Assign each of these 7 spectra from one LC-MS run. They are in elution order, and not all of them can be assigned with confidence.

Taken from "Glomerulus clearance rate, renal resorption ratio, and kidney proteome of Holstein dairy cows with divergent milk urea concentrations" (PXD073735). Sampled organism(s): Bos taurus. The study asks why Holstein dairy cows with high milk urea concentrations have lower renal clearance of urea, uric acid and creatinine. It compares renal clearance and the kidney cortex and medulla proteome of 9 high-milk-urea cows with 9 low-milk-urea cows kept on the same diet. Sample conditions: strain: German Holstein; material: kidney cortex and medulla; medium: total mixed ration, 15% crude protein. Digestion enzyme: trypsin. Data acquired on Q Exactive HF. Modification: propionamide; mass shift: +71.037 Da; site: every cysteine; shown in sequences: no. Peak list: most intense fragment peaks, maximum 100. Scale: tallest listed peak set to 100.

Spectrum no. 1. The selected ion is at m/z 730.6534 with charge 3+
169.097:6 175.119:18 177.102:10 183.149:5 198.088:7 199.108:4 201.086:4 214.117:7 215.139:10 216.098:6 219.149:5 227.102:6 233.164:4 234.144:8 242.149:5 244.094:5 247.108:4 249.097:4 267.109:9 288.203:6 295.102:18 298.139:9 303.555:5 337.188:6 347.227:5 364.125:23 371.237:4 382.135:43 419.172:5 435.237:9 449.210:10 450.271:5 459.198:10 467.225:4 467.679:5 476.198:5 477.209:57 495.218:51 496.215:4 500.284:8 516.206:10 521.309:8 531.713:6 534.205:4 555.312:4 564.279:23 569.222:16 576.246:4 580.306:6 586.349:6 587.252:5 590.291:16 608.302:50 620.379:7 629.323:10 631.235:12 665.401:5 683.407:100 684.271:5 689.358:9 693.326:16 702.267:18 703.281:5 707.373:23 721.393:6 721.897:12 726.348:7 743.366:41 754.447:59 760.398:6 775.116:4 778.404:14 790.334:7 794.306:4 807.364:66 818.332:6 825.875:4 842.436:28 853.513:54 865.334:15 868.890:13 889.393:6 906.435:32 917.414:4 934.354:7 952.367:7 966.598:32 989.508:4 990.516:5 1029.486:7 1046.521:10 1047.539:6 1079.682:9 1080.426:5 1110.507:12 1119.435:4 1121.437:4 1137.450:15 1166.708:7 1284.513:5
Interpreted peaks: 169.10 -> b2; 175.12 -> y1; 288.20 -> y2; 298.14 -> b3; 435.24 -> y3; 500.28 -> y4-CH4SO; 516.21 -> internal PEAW[Dioxidation]; 564.28 -> y4; 587.25 -> b5; 629.32 -> y5-CH4SO; 631.24 -> internal PEAW[Dioxidation]D; 693.33 -> y5; 702.27 -> b6; 743.37 -> y6-CH4SO; 790.33 -> y6-NH3; 807.36 -> y6; 842.44 -> y7-CH4SO; 865.33 -> b7; 906.44 -> y7; 934.35 -> b8-H2O; 952.37 -> b8; 989.51 -> y8-CH4SO; 1046.52 -> y9-CH4SO; 1080.43 -> b9; 1119.44 -> b10-H2O; 1137.45 -> b10; 1284.51 -> b11
Leading candidate: APEAW[Dioxidation]DYSQGFVNEEM[Oxidation]IR
Confidence in the match: fairly high, 85%
Modifications: dioxidation on W5 and oxidation on M16
Formula: C95H136N24O34S
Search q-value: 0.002
Measured neutral mass: 2188.938 Da

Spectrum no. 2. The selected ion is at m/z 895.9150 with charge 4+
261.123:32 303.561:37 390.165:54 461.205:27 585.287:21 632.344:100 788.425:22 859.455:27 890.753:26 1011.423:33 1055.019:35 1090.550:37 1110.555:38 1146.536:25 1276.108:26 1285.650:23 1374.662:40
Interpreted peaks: 261.12 -> internal PY; 390.17 -> internal PYE; 461.21 -> internal PYEA; 632.34 -> y6; 859.46 -> y8; 1011.42 -> b9; 1055.02 -> y20++; 1090.55 -> y21++; 1110.56 -> y11; 1146.54 -> y22-NH3++; 1276.11 -> y24-H2O++; 1374.66 -> y13
Leading candidate: DGSCSVEYVPYEAGTYSLNVTYGGHQVPGSPFK as its M+1 isotope
Confidence in the match: low, 60%
Measured neutral mass: 3579.631 Da (M+1 peak)

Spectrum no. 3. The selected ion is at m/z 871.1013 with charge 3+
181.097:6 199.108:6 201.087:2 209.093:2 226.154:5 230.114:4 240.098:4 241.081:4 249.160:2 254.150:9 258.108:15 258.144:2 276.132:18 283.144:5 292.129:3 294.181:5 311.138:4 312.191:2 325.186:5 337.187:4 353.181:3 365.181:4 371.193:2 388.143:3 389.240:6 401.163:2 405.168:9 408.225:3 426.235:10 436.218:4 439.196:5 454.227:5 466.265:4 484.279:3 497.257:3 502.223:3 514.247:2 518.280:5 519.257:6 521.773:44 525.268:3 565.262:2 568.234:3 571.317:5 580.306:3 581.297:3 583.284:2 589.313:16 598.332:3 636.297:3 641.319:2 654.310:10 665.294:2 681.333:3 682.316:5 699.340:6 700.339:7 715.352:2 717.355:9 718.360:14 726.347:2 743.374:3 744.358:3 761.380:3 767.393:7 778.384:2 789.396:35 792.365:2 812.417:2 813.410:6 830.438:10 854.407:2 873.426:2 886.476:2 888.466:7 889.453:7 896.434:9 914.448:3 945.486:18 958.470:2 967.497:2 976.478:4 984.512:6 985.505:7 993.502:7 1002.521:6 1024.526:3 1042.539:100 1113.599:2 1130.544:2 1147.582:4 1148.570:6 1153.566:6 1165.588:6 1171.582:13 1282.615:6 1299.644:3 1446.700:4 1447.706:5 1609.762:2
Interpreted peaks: 181.10 -> internal TP-H2O; 199.11 -> internal TP; 201.09 -> internal AE; 230.11 -> internal QE-CO; 240.10 -> internal QE-H2O; 254.15 -> internal PGV; 258.11 -> internal QE; 258.14 -> y2-H2O; 276.13 -> internal FQ; 283.14 -> internal YF-CO; 292.13 -> internal YQ; 294.18 -> internal PTL-H2O; 311.14 -> internal YF; 312.19 -> internal PTL; 325.19 -> internal PGVA; 353.18 -> b4-H2O; 371.19 -> b4; 389.24 -> y3; 401.16 -> internal AEAE; 426.24 -> internal PTLN; 436.22 -> y8-NH3++; 439.20 -> internal YFQ; 454.23 -> internal PGVAE; 466.27 -> b5-H2O; 484.28 -> b5; 518.28 -> y4; 519.26 -> internal LNYQ; 521.77 -> y10++; 525.27 -> internal PGVAEA; 580.31 -> b6-H2O; 581.30 -> b6-NH3; 589.31 -> y5; 641.32 -> y12-H2O++; 715.35 -> y13-NH3++; 717.36 -> internal PTLNYQ; 718.36 -> y6; 743.37 -> b7-H2O; 744.36 -> b7-NH3; 761.38 -> b7; 789.40 -> y7; 888.47 -> y8; 945.49 -> y9; 984.51 -> b9-H2O; 985.51 -> b9-NH3; 1002.52 -> b9; 1024.53 -> y10-H2O; 1042.54 -> y10; 1147.58 -> b10-H2O; 1148.57 -> b10-NH3; 1153.57 -> y11-H2O; 1165.59 -> b10; 1171.58 -> y11; 1282.62 -> y12-NH3; 1299.64 -> y12; 1446.70 -> y13; 1447.71 -> y13 13C; 1609.76 -> y14
Leading candidate: ATPTLNYQLYFQEPGVAEAELEK
Confidence in the match: medium, 75%
Measured neutral mass: 2610.282 Da

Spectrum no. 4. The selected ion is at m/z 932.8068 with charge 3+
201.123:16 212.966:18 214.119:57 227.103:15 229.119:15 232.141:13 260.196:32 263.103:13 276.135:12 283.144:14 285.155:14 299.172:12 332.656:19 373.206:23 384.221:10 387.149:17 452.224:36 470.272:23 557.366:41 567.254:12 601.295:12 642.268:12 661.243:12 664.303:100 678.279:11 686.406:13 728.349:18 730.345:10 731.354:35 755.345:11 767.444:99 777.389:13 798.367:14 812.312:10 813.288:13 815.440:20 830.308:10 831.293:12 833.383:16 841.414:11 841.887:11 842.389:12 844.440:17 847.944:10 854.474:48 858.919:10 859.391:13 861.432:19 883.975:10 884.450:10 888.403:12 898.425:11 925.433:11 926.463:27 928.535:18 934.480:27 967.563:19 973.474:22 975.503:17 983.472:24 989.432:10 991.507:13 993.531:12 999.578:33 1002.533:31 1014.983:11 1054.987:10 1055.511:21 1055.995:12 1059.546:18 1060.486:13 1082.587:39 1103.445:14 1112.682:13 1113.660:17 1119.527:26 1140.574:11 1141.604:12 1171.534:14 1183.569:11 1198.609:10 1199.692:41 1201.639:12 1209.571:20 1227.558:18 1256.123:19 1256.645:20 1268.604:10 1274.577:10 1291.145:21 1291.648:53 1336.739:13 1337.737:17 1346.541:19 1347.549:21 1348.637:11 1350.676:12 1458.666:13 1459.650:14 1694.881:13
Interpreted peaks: 214.12 -> b2; 260.20 -> y2; 285.16 -> b3; 557.37 -> y5; 661.24 -> b6-NH3; 678.28 -> b6; 686.41 -> y6; 798.37 -> b14++; 815.44 -> y7; 833.38 -> b15-NH3++; 841.89 -> b15++; 842.39 -> b15++ 13C; 847.94 -> y15++; 898.43 -> b16++; 925.43 -> b17-NH3++; 926.46 -> parent-NH3+++; 928.54 -> y8; 993.53 -> y18-H2O++; 999.58 -> y9; 1002.53 -> y18++; 1054.99 -> b19++; 1119.53 -> b20++; 1171.53 -> b11; 1199.69 -> y11; 1209.57 -> b22-H2O++; 1291.15 -> y23++; 1291.65 -> y23++ 13C; 1336.74 -> y12; 1337.74 -> y12 13C; 1458.67 -> b13
Leading candidate: NVADDYIHTAACLHSLALEEPTVIK as its M+2 isotope
Confidence in the match: high, 99%
Modifications: only the fixed ones
Formula: C123H196N32O40S
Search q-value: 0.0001
Measured neutral mass: 2795.399 Da (M+2 peak)

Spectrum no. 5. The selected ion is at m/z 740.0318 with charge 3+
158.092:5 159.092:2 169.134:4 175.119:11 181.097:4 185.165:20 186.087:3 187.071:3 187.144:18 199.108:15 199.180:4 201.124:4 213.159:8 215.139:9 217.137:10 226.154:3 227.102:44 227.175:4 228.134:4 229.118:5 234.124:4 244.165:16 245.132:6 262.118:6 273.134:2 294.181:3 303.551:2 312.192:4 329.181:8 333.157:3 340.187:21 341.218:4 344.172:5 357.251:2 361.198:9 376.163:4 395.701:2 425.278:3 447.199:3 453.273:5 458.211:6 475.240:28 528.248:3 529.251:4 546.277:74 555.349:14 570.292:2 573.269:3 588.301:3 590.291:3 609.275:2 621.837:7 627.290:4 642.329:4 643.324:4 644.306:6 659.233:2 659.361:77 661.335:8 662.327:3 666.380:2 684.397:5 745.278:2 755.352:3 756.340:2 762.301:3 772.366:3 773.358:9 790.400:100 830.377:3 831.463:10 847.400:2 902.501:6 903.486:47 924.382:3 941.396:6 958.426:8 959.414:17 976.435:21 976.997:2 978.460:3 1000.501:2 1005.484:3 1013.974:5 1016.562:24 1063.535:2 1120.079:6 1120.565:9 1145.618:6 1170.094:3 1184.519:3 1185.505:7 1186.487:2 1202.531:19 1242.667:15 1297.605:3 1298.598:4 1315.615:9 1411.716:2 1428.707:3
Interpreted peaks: 158.09 -> y1-NH3; 159.09 -> immonium W; 175.12 -> y1; 186.09 -> internal NA; 187.07 -> internal EG; 187.14 -> a2; 199.11 -> internal EP-CO; 199.18 -> internal LL-CO; 215.14 -> b2; 217.14 -> internal LM-CO; 227.10 -> internal EP; 227.18 -> internal LL; 228.13 -> internal LN; 234.12 -> internal NF-CO; 245.13 -> internal LM; 262.12 -> internal NF; 329.18 -> b3; 333.16 -> internal FNA; 340.19 -> internal PEL; 344.17 -> y2-NH3; 361.20 -> y2; 376.16 -> internal NFN; 395.70 -> y6++; 447.20 -> internal NFNA; 453.27 -> internal PELL; 458.21 -> y3-NH3; 475.24 -> y3; 529.25 -> y4-NH3; 546.28 -> y4; 573.27 -> b5-NH3; 590.29 -> b5; 621.84 -> y10++; 642.33 -> y5-NH3; 643.32 -> b6-H2O; 644.31 -> b6-NH3; 659.36 -> y5; 661.34 -> b6; 772.37 -> b7-H2O; 790.40 -> y6; 847.40 -> b8; 903.49 -> y7; 958.43 -> b9-H2O; 959.41 -> b9-NH3; 976.44 -> b9; 1016.56 -> y8; 1145.62 -> y9; 1184.52 -> b11-H2O; 1185.51 -> b11-NH3; 1202.53 -> b11; 1242.67 -> y10; 1297.61 -> b12-H2O; 1298.60 -> b12-NH3; 1315.62 -> b12; 1428.71 -> b13
Leading candidate: TLNFNAEGEPELLMLANWR
Confidence in the match: high, 99%
Modifications: none
Formula: C99H152N26O30S
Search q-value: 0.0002
Measured neutral mass: 2217.074 Da

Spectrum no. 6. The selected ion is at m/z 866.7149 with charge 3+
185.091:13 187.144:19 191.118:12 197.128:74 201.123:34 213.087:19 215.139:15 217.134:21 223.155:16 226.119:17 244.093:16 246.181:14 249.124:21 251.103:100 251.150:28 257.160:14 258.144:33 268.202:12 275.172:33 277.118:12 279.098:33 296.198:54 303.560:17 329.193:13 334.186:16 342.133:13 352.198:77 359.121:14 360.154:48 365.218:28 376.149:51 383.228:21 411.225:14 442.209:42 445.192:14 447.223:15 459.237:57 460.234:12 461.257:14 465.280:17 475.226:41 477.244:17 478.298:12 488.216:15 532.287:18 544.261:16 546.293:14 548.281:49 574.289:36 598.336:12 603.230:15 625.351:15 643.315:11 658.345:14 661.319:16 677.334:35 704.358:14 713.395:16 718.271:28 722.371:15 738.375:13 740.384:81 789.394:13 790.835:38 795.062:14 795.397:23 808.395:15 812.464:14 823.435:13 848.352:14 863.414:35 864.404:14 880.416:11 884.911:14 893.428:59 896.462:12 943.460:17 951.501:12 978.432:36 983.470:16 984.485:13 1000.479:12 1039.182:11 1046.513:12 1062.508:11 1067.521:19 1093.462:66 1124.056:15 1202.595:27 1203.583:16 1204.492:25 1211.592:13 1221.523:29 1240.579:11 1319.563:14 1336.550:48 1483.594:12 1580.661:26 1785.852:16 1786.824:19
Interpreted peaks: 251.10 -> a2; 257.16 -> y2-H2O; 258.14 -> y2-NH3; 275.17 -> y2; 279.10 -> b2; 296.20 -> internal PVV; 359.12 -> internal DQD; 360.15 -> internal DPF; 376.15 -> b3; 383.23 -> internal PVVS; 445.19 -> internal SIED; 447.22 -> a4; 459.24 -> y3-H2O; 475.23 -> b4; 477.24 -> y3; 488.22 -> internal PFDQ; 546.29 -> a5; 548.28 -> y4; 574.29 -> b5; 643.32 -> b6-H2O; 661.32 -> b6; 677.33 -> y5; 718.27 -> internal PFDQDD; 790.84 -> y12++; 848.35 -> y13++; 863.41 -> y6; 978.43 -> y7; 1000.48 -> b9-H2O; 1093.46 -> y8; 1204.49 -> y9-NH3; 1221.52 -> y9; 1336.55 -> y10; 1483.59 -> y11; 1580.66 -> y12
Leading candidate: DYPVVSIEDPFDQDDWEAW[Oxidation]QK
Confidence in the match: medium, 75%
Measured neutral mass: 2597.123 Da

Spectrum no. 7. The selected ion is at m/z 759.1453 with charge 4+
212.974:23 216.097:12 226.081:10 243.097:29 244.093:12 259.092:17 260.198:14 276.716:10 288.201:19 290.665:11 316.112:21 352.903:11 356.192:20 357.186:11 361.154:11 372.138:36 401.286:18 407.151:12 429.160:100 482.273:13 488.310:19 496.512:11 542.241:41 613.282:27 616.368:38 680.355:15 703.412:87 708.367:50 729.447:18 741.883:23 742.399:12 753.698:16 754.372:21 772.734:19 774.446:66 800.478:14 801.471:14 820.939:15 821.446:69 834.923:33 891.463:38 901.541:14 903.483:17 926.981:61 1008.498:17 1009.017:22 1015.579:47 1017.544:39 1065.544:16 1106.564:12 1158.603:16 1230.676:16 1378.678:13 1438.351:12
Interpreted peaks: 216.10 -> internal SQ; 226.08 -> internal NE-H2O; 244.09 -> internal NE; 288.20 -> y2; 401.29 -> y3; 407.15 -> internal YNE; 482.27 -> b4; 616.37 -> y5; 703.41 -> y6; 708.37 -> b6; 741.88 -> b13++; 753.70 -> b19+++; 774.45 -> y7; 821.45 -> b7; 834.92 -> b14++; 891.46 -> b15++; 903.48 -> y8; 926.98 -> b16++; 1008.50 -> b17++; 1017.54 -> y9; 1065.54 -> b18++; 1106.56 -> y19++
Leading candidate: RVEPPELPADLQHWIAYNEASSQLLR as its M+1 isotope
Confidence in the match: high, 99%
Modifications: none
Formula: C136H210N38O41
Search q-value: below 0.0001
Measured neutral mass: 3032.552 Da (M+1 peak)